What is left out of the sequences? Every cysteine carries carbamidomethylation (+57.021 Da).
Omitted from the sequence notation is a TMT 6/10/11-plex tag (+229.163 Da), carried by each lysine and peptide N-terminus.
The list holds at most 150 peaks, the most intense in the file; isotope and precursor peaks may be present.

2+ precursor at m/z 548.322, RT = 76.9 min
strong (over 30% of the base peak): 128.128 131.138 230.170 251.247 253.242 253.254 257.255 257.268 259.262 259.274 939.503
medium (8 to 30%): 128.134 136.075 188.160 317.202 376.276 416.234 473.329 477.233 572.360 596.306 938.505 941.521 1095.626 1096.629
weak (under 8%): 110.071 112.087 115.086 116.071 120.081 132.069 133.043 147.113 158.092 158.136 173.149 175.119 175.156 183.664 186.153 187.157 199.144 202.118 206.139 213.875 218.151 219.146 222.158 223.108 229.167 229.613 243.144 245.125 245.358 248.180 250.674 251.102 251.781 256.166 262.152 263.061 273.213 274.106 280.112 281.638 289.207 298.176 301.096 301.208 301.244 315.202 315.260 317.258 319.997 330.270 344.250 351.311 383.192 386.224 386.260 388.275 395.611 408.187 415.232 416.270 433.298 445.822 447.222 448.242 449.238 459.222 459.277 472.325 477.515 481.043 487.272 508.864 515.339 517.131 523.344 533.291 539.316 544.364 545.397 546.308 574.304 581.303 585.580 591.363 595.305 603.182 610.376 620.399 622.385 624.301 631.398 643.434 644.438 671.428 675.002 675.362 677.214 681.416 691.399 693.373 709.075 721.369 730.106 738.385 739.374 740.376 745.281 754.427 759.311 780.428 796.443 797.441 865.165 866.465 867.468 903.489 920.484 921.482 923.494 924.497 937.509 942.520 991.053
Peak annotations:
175.119,y1 +R
262.152,y2 +S
581.303,y5 +GVY
317.202,b1 +S
416.270,b2 +V
515.339,b3 +V
572.360,b4 +G
671.428,b5 +V
158.092,y1-NH3
245.125,y2-NH3
408.187,y3-NH3
289.207,a1
388.275,a2
544.364,a4
643.434,a5
539.316,p-H2O++
112.087,imm. R-NH3
136.075,imm. Y
230.170,whole tag
128.128,reporter
128.134,reporter
131.138,reporter
644.438,a5 isotope
Likeliest peptide: SVVGVYSR
Reliability: 90%
PTMs: only the fixed ones; Molecular formula: C46[13C]4H83N12[15N]O14; Calculated mass: 1094.6287 Da; Explained intensity: 26%; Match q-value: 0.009; Protein: Uncharacterized protein (MGAL_10B086024, A0A8B6DCX7); Precursor neutral mass: 1094.629 Da

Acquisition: The specimen is from Mytilus galloprovincialis. Sample details: material: oocytes; multiplexed conditions: seawater control, DMSO 1.5 M, ethylene glycol 1.5 M, each cryoprotectant with flash freezing or monitored slow freezing; fraction: 6. Protease used: trypsin. Acquired on LTQ Orbitrap Elite.